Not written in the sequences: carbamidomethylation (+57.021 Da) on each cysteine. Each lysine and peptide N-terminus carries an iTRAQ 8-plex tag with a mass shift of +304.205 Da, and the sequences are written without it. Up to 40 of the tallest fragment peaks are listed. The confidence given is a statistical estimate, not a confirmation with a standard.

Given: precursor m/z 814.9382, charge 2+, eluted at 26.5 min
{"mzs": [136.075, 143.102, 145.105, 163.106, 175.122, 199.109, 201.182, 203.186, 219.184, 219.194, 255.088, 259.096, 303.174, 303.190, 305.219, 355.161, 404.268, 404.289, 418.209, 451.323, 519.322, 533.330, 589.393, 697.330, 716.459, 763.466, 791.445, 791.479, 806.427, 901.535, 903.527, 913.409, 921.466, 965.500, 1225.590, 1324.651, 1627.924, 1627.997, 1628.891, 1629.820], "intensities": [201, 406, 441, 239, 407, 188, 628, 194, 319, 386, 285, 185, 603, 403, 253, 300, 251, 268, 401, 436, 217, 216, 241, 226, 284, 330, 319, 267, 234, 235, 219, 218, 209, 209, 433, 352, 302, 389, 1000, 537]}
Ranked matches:
#1 VNVVGQFYN(deam)AGR | 98%
Formula: C66[13C]7H113N20[15N]O21
Monoisotopic mass: 1627.8625 Da
Cleavages seen: 6 of 11
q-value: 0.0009
Measured neutral mass: 1627.862 Da
Residues the ladder does not order: N2-V4, G5-Q6, F7-Y8, A10-G11
Labelled peaks: y1 (175.122); y3 (303.174); y4 (418.209); y8 (913.409); y11 (1225.590); b4 (716.459); b6 (901.535); a3 (589.393); precursor-NH3++ (806.427); immonium Y (136.075)

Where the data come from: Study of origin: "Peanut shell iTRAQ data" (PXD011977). Taxonomy: Arachis hypogaea. Experimental condition: run type: fraction series; material: shell; extract: high-pH reversed-phase peptide fraction; itraq channels: mixed treatment conditions. The peptides come from proteins digested with trypsin. Instrument | TripleTOF 5600.